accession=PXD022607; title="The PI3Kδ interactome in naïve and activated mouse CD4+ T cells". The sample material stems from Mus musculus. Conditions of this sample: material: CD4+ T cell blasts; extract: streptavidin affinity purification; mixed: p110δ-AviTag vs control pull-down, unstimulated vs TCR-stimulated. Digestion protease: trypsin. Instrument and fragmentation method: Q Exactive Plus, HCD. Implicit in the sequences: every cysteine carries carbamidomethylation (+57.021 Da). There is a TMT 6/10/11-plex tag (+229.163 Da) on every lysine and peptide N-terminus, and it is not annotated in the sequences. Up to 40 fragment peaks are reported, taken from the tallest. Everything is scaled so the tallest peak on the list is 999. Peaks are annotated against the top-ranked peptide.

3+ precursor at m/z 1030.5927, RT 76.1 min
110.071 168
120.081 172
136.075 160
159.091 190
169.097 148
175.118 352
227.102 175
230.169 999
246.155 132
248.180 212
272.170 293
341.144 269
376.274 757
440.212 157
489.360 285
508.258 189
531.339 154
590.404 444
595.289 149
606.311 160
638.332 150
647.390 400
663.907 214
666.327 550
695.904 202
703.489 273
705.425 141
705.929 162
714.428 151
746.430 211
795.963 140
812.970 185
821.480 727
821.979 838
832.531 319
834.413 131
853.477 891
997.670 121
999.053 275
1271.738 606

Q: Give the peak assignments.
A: 376.274 [y1], 489.360 [y2], 590.404 [y3], 703.489 [y4], 832.531 [y5], 1271.738 [y9], 531.339 [b5(2+)], 695.904 [b8(2+)], 746.430 [b9(2+)], 795.963 [b10(2+)], 853.477 [b11(2+)], 997.670 [b5-CH4SO], 341.144 [internal PEN], 440.212 [internal PENV], 230.169 [tag ion]

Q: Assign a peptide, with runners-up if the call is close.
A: {"M(+15.99)KTILSNQTVDIPENVEITLK": "very strong"}

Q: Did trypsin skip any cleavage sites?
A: The chain stayed uncut after K2, which makes 1.

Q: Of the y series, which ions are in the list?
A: y1, y2, y3, y4, y5 and y9.

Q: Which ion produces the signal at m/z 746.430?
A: The ion observed at m/z 746.430 is b9(2+). It represents the first 9 residues (MKTILSNQT), charge 2+.

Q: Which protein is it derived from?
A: Large ribosomal subunit protein uL6 (Rpl9, P51410), residues 1 to 21; it is shared, with other genes numbering 1.